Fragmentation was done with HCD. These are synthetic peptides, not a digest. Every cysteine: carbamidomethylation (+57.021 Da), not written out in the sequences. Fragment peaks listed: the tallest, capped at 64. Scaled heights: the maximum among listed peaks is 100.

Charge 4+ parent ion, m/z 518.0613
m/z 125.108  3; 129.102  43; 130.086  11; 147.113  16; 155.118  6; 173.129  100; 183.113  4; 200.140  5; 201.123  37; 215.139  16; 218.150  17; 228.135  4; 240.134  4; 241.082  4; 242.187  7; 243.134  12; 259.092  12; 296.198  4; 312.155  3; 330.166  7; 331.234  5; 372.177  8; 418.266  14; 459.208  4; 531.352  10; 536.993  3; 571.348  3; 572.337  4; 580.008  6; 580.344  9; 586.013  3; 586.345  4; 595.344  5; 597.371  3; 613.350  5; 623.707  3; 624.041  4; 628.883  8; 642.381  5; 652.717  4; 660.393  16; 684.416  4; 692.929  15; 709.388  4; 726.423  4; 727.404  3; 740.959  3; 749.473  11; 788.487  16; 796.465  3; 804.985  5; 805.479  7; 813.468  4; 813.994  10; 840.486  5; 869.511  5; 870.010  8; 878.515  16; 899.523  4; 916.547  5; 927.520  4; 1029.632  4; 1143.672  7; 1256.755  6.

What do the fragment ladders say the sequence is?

The precursor, m/z 518.0613 with charge state 4+, has neutral mass 2068.216 Da.

y ladder, starting at 19.018 for water plus a proton, read from the C-terminus:
y1 147.113: +128.095 = K
y2 218.150: +71.037 = A
y3 331.234: +113.084 = L/I
y4 418.266: +87.032 = S
y5 531.352: +113.086 = L/I
y6 660.393: +129.041 = E
y7 788.487: +128.094 = K
y8 916.547: +128.060 = Q
y9 1029.632: +113.085 = L/I
y10 1143.672: +114.040 = N
y11 1256.755: +113.083 = L/I
Taking the last y ion from MH+ leaves 812.47 = an unread stretch

b series, N-terminal residue first, counted from a proton (1.007):
b2 201.123: +200.116 = possibly L/I + S, or T + V (order not shown)
b 813.468: +612.345 = an unread stretch

These singly charged ions give only part of the sequence: [gap 200.116][gap 612.345]LNLQKELSLAK. L is written for L/I.

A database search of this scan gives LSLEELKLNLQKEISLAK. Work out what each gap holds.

200.116 = LS (calculated 200.116)
612.345 = LEELK (calculated 612.348)
The whole peptide comes to 2068.214 Da, against 2068.216 measured.

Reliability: 99%
Ions assigned:
- 147.113: y1
- 218.150: y2
- 331.234: y3
- 418.266: y4
- 531.352: y5
- 660.393: y6
- 788.487: y7
- 916.547: y8
- 1029.632: y9
- 1143.672: y10
- 572.337: y10²⁺
- 1256.755: y11
- 628.883: y11²⁺
- 692.929: y12²⁺
- 749.473: y13²⁺
- 813.994: y14²⁺
- 878.515: y15²⁺
- 586.013: y15³⁺
- 623.707: y16³⁺
- 652.717: y17³⁺
- 201.123: b2
- 813.468: b7
- 870.010: b15²⁺
- 129.102: y1-H2O
- 130.086: y1-NH3
- 200.140: y2-H2O
- 642.381: y6-H2O
- 899.523: y8-NH3
- 684.416: y12-NH3²⁺
- 740.959: y13-NH3²⁺
- 804.985: y14-H2O²⁺
- 805.479: y14-NH3²⁺
- 869.511: y15-H2O²⁺
- 183.113: b2-H2O
- 296.198: b3-H2O
- 173.129: a2
- 215.139: internal LE-CO
- 228.135: internal LN
- 241.082: internal EE-H2O
- 242.187: internal LK
- 243.134: internal LE
- 259.092: internal EE
- 312.155: internal SLE-H2O
- 330.166: internal SLE
- 372.177: internal LEE
- 459.208: internal SLEE
- 586.345: y15³⁺ isotope
- 624.041: y16³⁺ isotope